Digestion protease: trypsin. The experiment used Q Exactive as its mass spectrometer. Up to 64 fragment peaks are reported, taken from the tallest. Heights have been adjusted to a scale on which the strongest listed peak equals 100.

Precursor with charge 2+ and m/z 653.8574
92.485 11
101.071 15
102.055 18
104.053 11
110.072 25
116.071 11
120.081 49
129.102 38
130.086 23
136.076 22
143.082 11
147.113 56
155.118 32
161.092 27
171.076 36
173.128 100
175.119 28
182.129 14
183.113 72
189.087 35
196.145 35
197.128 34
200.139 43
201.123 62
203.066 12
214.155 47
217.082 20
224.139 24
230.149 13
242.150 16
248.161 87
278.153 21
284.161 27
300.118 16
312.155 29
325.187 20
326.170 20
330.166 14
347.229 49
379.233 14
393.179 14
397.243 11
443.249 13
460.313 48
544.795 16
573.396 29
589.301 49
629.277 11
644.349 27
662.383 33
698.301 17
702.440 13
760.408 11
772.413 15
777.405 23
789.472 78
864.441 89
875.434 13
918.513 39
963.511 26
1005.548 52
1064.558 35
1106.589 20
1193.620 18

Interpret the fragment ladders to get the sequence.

From precursor m/z 653.8574 and charge 2+, the neutral mass comes to 1305.700 Da.

The y ions, taken from the C-terminus, build up from water plus a proton (19.018):
y1 147.113: +128.095 = K
y2 248.161: +101.048 = T
y3 347.229: +99.068 = V
y4 460.313: +113.084 = L/I
y5 573.396: +113.083 = L/I
y6 702.440: +129.044 = E
y7 789.472: +87.032 = S
y8 918.513: +129.041 = E
y9 1005.548: +87.035 = S
y10 1106.589: +101.041 = T
y11 1193.620: +87.031 = S
From the end of the y ladder to the whole peptide (MH+): 113.09 = L/I

The matched peptide reads LSTSESELLVTK and has a calculated mass of 1305.703 Da. These steps cannot tell L from I.

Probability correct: 99%
Fragment ions: 102.06: imm. E, 129.10: y1-H2O, 130.09: y1-NH3, 147.11: y1, 161.09: int. ST-CO, 171.08: int. ST-H2O, 173.13: a2, 183.11: b2-H2O, 189.09: int. ST, 201.12: b2, 217.08: int. SE, 230.15: y2-H2O, 248.16: y2, 284.16: b3-H2O, 312.16: int. SEL-H2O, 330.17: int. SEL, 347.23: y3, 443.25: int. SELL, 460.31: y4, 544.80: y10-H2O++, 573.40: y5, 702.44: y6, 789.47: y7, 918.51: y8, 1005.55: y9, 1106.59: y10, 1193.62: y11